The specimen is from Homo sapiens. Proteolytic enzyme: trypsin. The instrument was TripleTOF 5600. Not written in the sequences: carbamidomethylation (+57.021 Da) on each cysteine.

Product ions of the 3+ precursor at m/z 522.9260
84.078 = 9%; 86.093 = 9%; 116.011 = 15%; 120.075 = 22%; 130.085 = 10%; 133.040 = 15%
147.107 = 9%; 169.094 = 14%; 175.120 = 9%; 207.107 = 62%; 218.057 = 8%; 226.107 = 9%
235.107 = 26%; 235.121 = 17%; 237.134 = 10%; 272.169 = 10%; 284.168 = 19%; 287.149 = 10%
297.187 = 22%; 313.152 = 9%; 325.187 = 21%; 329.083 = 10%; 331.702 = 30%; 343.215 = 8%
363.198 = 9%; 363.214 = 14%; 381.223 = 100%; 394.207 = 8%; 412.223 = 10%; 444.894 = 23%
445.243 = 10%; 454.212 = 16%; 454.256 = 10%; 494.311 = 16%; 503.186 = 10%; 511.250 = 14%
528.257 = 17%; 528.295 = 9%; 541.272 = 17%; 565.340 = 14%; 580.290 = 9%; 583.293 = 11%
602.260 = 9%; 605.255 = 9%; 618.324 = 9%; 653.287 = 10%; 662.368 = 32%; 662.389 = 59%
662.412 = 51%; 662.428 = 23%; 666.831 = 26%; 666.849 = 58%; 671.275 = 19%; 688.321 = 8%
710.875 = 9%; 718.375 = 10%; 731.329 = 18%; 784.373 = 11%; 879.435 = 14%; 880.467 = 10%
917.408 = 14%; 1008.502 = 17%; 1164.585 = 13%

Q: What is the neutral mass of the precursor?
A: The value is 1565.756 Da, the product of (m/z − 1.00728) and 3.

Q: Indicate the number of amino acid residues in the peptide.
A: A total of 15 residues.

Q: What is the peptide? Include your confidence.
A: {"FSPAGVEGCPALPHK": 0.99}

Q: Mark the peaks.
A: 130.085 = y1-NH3+, 235.107 = b2+, 284.168 = y2+, 313.152 = int. SPAG, 325.187 = int. PAGV, 331.702 = y6++, 363.214 = y3-H2O+, 381.223 = y3+, 444.894 = y13+++, 494.311 = y4+, 511.250 = int. PAGVEG, 541.272 = b6-H2O+, 565.340 = y5+, 618.324 = y12++, 662.389 = y6+, 666.831 = y13++, 688.321 = b7+, 879.435 = y8+, 1008.502 = y9+, 1164.585 = y11+